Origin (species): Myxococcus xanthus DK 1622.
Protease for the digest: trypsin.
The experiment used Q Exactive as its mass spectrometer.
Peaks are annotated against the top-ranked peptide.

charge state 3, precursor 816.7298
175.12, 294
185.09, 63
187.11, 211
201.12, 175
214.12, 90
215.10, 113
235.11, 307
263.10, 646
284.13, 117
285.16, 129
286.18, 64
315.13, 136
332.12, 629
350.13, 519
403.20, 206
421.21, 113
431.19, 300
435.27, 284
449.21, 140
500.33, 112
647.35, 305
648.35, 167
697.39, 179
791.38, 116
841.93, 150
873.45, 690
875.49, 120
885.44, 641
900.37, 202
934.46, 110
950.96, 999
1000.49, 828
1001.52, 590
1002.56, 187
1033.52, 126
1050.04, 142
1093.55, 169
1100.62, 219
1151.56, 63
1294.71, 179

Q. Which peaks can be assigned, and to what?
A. {"175.12": "y1", "187.11": "int SV", "235.11": "a2", "263.10": "b2", "286.18": "int SVV", "332.12": "b3-18", "350.13": "b3", "421.21": "a4", "431.19": "b4-18", "435.27": "y3", "449.21": "b4", "647.35": "y5", "697.39": "y12^2", "841.93": "y14^2", "873.45": "y7", "885.44": "y15^2", "950.96": "y16^2", "1000.49": "y17^2", "1001.52": "y8", "1050.04": "y18^2", "1093.55": "y19^2", "1100.62": "y9", "1294.71": "y11"}

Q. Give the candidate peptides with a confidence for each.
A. FDSVVMSC[Carbamidomethyl]EVGHVKPEPDIFR
Confidence: 0.99